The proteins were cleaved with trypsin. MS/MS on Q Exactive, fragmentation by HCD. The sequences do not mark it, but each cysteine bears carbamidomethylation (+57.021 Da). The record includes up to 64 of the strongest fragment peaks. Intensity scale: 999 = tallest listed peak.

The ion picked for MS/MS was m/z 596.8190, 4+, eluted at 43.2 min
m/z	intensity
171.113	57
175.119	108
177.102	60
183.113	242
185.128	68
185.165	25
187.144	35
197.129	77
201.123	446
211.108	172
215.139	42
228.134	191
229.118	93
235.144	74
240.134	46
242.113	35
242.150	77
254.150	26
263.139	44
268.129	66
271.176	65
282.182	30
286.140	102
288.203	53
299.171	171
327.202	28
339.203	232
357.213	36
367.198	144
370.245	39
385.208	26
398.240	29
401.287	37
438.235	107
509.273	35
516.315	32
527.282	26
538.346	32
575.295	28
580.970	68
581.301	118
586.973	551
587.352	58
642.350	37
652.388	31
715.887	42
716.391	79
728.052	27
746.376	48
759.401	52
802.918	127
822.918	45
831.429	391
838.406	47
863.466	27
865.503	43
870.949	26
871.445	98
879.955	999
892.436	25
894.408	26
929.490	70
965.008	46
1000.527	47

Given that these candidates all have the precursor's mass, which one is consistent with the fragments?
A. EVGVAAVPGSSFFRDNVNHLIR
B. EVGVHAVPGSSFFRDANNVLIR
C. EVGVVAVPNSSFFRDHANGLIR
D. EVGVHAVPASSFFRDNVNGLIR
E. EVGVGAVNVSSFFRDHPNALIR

A fits best. Matched fragment ions of the b and y series: 20 for A, 7 for B, 10 for C, 7 for D and 7 for E.

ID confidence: very strong, 99%
Fragment assignments:
int VA: 171.113
y1: 175.119
int VP: 197.129
a2: 201.123
b2-H2O: 211.108
int GVA: 228.134
b2: 229.118
int PGS: 242.113
int VAA: 242.150
int VPG: 254.150
b3-H2O: 268.129
y2-NH3: 271.176
b3: 286.140
y2: 288.203
int GVAA: 299.171
int VGVA: 327.202
int AAVP: 339.203
a4: 357.213
b4-H2O: 367.198
b4: 385.208
y3: 401.287
b5-H2O: 438.235
b6-H2O: 509.273
b6: 527.282
y4: 538.346
y15+++: 586.973
y10++: 642.350
y5: 652.388
y11++: 715.887
y12++: 759.401
y13++: 802.918
y14-NH3++: 822.918
y14++: 831.429
y7: 865.503
y15-H2O++: 870.949
y15-NH3++: 871.445
y15++: 879.955
y16++: 929.490
y17++: 965.008
y18++: 1000.527